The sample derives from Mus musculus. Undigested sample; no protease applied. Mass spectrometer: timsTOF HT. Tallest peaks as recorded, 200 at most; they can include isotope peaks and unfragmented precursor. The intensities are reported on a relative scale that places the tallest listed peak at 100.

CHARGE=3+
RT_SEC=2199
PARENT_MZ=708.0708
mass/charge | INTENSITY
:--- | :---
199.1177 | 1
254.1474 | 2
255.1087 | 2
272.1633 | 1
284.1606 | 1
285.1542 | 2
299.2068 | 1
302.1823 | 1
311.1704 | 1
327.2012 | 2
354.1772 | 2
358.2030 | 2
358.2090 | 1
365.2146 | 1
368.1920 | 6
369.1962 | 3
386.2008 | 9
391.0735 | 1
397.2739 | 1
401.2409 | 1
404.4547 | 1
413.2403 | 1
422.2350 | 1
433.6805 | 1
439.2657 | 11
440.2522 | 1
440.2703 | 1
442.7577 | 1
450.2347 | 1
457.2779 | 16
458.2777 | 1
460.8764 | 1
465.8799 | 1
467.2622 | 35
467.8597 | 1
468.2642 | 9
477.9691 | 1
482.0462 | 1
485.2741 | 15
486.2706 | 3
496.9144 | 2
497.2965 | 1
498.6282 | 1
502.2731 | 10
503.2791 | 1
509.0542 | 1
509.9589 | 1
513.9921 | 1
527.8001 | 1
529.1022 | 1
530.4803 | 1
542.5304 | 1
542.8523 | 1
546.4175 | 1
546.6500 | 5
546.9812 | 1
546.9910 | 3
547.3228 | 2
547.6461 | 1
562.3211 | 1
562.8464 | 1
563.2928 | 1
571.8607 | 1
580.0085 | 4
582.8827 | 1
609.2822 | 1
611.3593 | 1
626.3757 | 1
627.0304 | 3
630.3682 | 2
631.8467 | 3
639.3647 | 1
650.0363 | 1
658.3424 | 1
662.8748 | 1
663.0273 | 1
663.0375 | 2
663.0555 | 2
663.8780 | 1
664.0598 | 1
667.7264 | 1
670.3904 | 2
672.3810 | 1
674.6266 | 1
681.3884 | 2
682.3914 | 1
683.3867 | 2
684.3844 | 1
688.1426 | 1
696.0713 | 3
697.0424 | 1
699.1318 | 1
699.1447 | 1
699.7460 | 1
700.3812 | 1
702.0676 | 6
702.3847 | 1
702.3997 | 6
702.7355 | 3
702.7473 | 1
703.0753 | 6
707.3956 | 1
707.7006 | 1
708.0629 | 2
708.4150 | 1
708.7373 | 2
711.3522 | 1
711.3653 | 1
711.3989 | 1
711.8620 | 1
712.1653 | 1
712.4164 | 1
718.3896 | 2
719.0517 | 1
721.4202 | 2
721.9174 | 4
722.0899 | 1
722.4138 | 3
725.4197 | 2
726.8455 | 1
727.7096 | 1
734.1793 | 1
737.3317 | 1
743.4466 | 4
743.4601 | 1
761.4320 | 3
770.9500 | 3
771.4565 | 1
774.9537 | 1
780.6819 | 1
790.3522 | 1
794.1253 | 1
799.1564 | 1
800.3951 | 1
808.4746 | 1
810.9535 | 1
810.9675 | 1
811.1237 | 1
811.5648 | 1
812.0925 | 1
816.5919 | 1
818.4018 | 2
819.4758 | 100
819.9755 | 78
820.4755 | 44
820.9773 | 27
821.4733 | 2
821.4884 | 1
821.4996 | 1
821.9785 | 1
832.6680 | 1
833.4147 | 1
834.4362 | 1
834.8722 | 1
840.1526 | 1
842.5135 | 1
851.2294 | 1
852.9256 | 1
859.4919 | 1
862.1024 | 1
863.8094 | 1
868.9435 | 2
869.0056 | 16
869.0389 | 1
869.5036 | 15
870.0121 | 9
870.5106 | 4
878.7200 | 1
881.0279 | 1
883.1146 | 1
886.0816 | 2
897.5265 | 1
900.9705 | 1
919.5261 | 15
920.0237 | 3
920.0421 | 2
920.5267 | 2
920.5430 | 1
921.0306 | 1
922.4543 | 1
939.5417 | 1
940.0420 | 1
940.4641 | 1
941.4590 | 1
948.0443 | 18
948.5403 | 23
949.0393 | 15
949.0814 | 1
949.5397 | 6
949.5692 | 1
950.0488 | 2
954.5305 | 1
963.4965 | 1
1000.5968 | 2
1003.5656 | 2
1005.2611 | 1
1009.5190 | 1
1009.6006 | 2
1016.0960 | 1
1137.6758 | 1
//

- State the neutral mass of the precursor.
  2121.191 Da, calculated as (m/z − 1.00728) × 3.

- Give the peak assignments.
  y5 at 502.2731 | y6 +K at 630.3682 | y7 +L at 743.4466 | y8 +V at 842.5135 | y10 +TG at 1000.5968 | y14^2+ at 721.4202 | y15^2+ +V at 770.9500 | y16^2+ +P at 819.4758 | y17^2+ +V at 869.0056 | y18^2+ +T at 919.5261 | y19^2+ +G at 948.0443 | b4 at 285.1542 | b5 +T at 386.2008 | b6 +V at 485.2741 | b8 +PV at 681.3884 | b11^2+ +GRV at 497.2965 | b17^2+ at 810.9675 | b18^2+ +P at 859.4919 | y14-H2O^2+ at 712.4164 | y19-NH3^2+ at 939.5417 | b5-H2O at 368.1920 | b6-H2O at 467.2622 | b14-H2O^2+ at 631.8467 | a5 at 358.2090 | a6 at 457.2779 | precursor-H2O^3+ at 702.0676 | precursor-NH3^3+ at 702.3847 | internal-IGT at 272.1633 | internal-RVET at 486.2706 | b5-H2O M+1 at 369.1962 | a6 M+1 at 458.2777 | b6-H2O M+1 at 468.2642 | y5 M+1 at 503.2791 | b8 M+1 at 682.3914 | precursor-H2O^3+ M+1 at 702.3997 | precursor-H2O^3+ M+2 at 702.7355 | precursor-H2O^3+ M+3 at 703.0753 | y15^2+ M+1 at 771.4565 | y16^2+ M+1 at 819.9755 | y16^2+ M+2 at 820.4755 | y16^2+ M+3 at 820.9773 | y17^2+ M+1 at 869.5036 | y17^2+ M+2 at 870.0121 | y17^2+ M+3 at 870.5106 | y18^2+ M+1 at 920.0237 | y18^2+ M+2 at 920.5267 | y18^2+ M+3 at 921.0306 | y19-NH3^2+ M+1 at 940.0420 | y19^2+ M+1 at 948.5403 | y19^2+ M+2 at 949.0393 | y19^2+ M+3 at 949.5397

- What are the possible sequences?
  * GGIGTVPVGRVETGVLKPGMVV (prob. 99%)

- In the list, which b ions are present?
  b4, b5, b6, b8, b11, b17 and b18.